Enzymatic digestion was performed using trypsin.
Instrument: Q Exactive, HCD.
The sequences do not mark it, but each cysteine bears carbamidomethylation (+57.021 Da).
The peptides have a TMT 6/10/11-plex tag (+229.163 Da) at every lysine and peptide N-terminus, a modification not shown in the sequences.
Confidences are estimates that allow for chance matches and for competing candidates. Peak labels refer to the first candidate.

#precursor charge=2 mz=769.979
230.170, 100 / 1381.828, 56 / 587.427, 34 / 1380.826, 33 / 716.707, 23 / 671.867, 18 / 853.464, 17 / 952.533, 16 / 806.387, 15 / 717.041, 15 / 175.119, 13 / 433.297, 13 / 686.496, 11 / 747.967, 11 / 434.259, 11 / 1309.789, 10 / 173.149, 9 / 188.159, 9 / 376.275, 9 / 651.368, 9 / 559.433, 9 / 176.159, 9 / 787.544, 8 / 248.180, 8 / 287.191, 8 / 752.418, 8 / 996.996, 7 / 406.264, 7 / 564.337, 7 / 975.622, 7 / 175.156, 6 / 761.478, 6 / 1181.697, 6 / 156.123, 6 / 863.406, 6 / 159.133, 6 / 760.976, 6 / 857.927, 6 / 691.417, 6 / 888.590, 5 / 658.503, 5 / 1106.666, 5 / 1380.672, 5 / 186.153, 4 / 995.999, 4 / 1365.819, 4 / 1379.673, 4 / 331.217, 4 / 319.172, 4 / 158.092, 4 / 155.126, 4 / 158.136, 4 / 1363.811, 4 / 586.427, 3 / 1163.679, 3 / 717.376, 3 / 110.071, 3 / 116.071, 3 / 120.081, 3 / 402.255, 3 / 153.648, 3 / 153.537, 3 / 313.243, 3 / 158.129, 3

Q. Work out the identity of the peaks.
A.
ion	m/z
whole tag	230.17
b1	587.43
y6	853.46
y7	952.53
y2	433.30
b2	686.50
y1	376.28
y4	651.37
a1	559.43
b3	787.54
y5	752.42
y3	564.34
b5	975.62
precursor-H2O(2+) isotope	761.48
precursor-H2O(2+)	760.98
b4	888.59
a2	658.50
b6	1106.67
b7	1163.68

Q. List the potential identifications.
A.
1. KVTTSMGK | 99%

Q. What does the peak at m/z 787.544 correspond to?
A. The peak at m/z 787.544 comes from b3, that is, the first 3 residues (KVT), charge 1+.